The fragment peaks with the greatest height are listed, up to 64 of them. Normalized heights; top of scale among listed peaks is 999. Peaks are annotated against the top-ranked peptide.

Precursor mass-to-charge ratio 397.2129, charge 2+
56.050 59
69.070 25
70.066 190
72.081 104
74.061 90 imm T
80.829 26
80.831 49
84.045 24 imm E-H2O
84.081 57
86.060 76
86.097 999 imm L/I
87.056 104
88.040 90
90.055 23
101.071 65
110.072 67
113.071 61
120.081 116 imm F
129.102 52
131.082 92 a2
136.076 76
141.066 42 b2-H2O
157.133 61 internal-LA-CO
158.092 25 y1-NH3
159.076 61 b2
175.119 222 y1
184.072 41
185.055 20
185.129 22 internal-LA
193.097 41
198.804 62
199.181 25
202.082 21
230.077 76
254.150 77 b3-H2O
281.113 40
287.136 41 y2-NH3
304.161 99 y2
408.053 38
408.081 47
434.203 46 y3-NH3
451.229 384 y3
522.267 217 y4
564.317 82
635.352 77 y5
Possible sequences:
1. GTLAFER - 99%
Modified residues: none | Theoretical neutral mass: 792.4130 Da | Mass error: -2.2 ppm | Intensity explained: 62% | Bonds covered: 5 of 6 | Protein match: Arachidonate 5-lipoxygenase-activating protein (ALOX5AP, P20292) | Location: 46-52 | Observed mass: 792.411 Da

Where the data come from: The sample originates from Homo sapiens. Proteolytic enzyme: trypsin. Recorded on Q Exactive.